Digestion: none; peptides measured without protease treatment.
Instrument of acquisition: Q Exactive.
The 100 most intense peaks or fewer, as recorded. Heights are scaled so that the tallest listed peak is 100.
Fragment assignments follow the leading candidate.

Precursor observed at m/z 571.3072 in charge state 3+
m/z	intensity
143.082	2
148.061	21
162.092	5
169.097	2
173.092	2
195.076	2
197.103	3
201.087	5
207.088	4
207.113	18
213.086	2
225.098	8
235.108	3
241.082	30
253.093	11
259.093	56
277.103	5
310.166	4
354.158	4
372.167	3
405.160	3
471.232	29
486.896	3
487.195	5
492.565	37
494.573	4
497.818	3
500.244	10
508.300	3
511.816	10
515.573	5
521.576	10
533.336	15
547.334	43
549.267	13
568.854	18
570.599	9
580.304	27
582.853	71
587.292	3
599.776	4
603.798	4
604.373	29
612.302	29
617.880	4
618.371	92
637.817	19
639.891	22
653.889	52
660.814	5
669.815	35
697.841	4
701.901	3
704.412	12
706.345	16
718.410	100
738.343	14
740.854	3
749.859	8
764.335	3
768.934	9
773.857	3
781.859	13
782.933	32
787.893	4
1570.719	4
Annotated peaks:
148.061  y1 +E
277.103  y2 +E
511.816  b10^2
547.334  b11^2 +A
582.853  b12^2 +A
618.371  b13^2 +A
653.889  b14^2 +A
718.410  b15^2 +E
782.933  b16^2 +E
259.093  y2-H2O
143.082  AA internal
169.097  PA internal
173.092  AT internal
201.087  AE internal
Peptide: AKRRAVATPAAAAAEEE, 0.90
Modifications: none | Molecular formula: C71H122N24O25 | Theoretical neutral mass: 1710.9013 Da | Precursor neutral mass: 1710.900 Da